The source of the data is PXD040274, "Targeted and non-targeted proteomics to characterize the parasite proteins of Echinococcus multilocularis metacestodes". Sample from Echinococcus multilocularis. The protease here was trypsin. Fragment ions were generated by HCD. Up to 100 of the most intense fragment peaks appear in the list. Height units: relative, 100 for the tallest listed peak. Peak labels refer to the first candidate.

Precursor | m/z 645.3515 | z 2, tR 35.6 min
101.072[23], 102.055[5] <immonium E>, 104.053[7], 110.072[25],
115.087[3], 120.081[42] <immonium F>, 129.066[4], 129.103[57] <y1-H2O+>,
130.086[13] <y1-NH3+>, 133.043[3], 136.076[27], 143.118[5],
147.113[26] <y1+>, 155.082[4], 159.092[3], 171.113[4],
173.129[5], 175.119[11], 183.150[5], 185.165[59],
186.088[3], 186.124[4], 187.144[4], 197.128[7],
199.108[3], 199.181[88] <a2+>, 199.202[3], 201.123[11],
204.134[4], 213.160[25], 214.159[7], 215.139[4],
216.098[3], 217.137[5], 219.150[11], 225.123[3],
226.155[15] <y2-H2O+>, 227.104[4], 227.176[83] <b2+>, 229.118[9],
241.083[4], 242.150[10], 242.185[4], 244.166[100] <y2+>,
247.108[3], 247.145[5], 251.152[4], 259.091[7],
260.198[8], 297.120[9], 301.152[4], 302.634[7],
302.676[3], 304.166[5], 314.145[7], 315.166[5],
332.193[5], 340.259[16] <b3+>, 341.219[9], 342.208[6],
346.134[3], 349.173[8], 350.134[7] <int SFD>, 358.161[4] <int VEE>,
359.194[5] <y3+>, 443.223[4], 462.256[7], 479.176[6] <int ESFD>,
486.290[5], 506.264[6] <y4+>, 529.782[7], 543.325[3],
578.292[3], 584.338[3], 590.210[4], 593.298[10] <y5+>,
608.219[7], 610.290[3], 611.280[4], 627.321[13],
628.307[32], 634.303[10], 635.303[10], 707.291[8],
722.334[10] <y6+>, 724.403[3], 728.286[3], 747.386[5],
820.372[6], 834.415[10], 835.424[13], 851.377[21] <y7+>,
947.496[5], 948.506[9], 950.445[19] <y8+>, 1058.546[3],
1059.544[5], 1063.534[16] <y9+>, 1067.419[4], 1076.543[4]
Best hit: LLLVEESFDPK
Match probability: 99%
Modifications: none
Precursor error: -2.3 ppm
Source protein: Cat eye syndrome critical region protein 5 (EmuJ_000771600, A0A068YD55)
Protein positions: 429-439
Organism: Echinococcus multilocularis
Measured neutral mass: 1288.688 Da
Residues whose order the peaks leave open: none
Probable co-eluting peptide: VIQLSLGDLSDK (2+), giving 213.160 is b2+, 341.219 is b3+, 349.173 is y3+, 462.256 is y4+, 634.303 is y6+, 747.386 is y7+, 834.415 is y8+